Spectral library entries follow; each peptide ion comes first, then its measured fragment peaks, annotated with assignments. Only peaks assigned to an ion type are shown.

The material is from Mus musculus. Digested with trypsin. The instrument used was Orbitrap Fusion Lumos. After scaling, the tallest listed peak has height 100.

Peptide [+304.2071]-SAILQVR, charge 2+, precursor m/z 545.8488
1090.690 Th, 100 = p
175.119 Th, 50 = y1
576.367 Th, 36 = b3
305.214 Th, 29 = cleaved tag
548.372 Th, 28 = a3
689.451 Th, 21 = b4
463.283 Th, 21 = b2
392.247 Th, 17 = b1
158.092 Th, 13 = y1-NH3
817.509 Th, 11 = b5
257.161 Th, 8 = y2-NH3
515.328 Th, 6 = y4
699.450 Th, 6 = y6
402.243 Th, 5 = y3
ID confidence: 95%

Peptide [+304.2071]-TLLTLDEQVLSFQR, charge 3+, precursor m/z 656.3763
650.361 Th, 100 = y5
632.429 Th, 96 = b3
519.345 Th, 75 = b2
733.476 Th, 74 = b4
715.466 Th, 68 = b4-H2O
537.277 Th, 66 = y4
749.429 Th, 47 = y6
961.586 Th, 35 = b6
120.080 Th, 32 = imm F
1121.555 Th, 31 = y9
406.261 Th, 30 = b1
175.119 Th, 30 = y1
877.486 Th, 30 = y7
245.076 Th, 21 = int DE
450.245 Th, 21 = y3
305.214 Th, 21 = cleaved tag
828.549 Th, 19 = b5-H2O
1006.528 Th, 18 = y8
330.165 Th, 17 = int TLD
846.560 Th, 16 = b5
1090.628 Th, 14 = b7
286.150 Th, 14 = y2-NH3
240.097 Th, 12 = int EQ-H2O
229.118 Th, 11 = int LD
215.138 Th, 11 = int LT
187.144 Th, 11 = int LT-CO
943.577 Th, 10 = b6-H2O
860.459 Th, 10 = y7-NH3
217.081 Th, 10 = int DE-CO
373.134 Th, 9 = int DEQ
988.516 Th, 9 = y8-H2O
258.107 Th, 8 = int EQ
604.435 Th, 8 = a3
303.177 Th, 8 = y2
433.218 Th, 7 = y3-NH3
197.128 Th, 6 = int LT-H2O
501.335 Th, 6 = b2-H2O
491.350 Th, 6 = a2
520.250 Th, 6 = y4-NH3
ID confidence: 99%

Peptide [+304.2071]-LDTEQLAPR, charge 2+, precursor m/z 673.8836
814.439 Th, 100 = y7
1346.757 Th, 65 = p
305.214 Th, 51 = cleaved tag
255.145 Th, 37 = y2-NH3
891.471 Th, 35 = b5
584.350 Th, 29 = y5
272.171 Th, 28 = y2
175.118 Th, 24 = y1
763.414 Th, 21 = b4
533.324 Th, 19 = b2
929.466 Th, 16 = y8
418.297 Th, 15 = b1
343.208 Th, 15 = y3
634.372 Th, 14 = b3
456.292 Th, 12 = y4
326.182 Th, 10 = y3-NH3
1004.556 Th, 9 = b6
713.392 Th, 9 = y6
158.092 Th, 8 = y1-NH3
359.155 Th, 7 = int TEQ
863.475 Th, 7 = a5
390.303 Th, 6 = a1
616.361 Th, 6 = b3-H2O
912.439 Th, 5 = y8-NH3
474.182 Th, 5 = int DTEQ
1075.594 Th, 5 = b7
735.418 Th, 5 = a4
112.087 Th, 4 = imm R-NH3
ID confidence: 99%

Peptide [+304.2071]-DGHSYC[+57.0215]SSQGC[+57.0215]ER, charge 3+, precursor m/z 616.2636
586.325 Th, 100 = a3
614.320 Th, 99 = b3
477.262 Th, 95 = b2
983.364 Th, 94 = y8
823.334 Th, 77 = y7
701.352 Th, 77 = b4
683.341 Th, 73 = b4-H2O
1233.458 Th, 58 = y10
1146.426 Th, 56 = y9
110.071 Th, 54 = imm H
736.302 Th, 43 = y6
673.357 Th, 32 = a4
175.118 Th, 32 = y1
420.240 Th, 30 = b1
521.212 Th, 28 = y4
649.270 Th, 18 = y5
136.075 Th, 18 = imm Y
846.404 Th, 17 = b5-H2O
1215.441 Th, 13 = y10-H2O
864.414 Th, 11 = b5
632.244 Th, 10 = y5-NH3
966.340 Th, 10 = y8-NH3
1024.445 Th, 8 = b6
195.087 Th, 8 = int GH
167.092 Th, 6 = int GH-CO
304.160 Th, 6 = y2
305.213 Th, 6 = cleaved tag
805.324 Th, 6 = y7-H2O
504.185 Th, 6 = y4-NH3
806.309 Th, 6 = y7-NH3
965.353 Th, 5 = y8-H2O
158.092 Th, 5 = y1-NH3
282.119 Th, 5 = int GHS
449.267 Th, 4 = a2
610.258 Th, 4 = p-H2O³⁺
447.164 Th, 4 = y3-NH3
719.277 Th, 4 = y6-NH3
290.079 Th, 4 = int C[+57.0215]E
264.108 Th, 4 = int GHS-H2O
ID confidence: 99%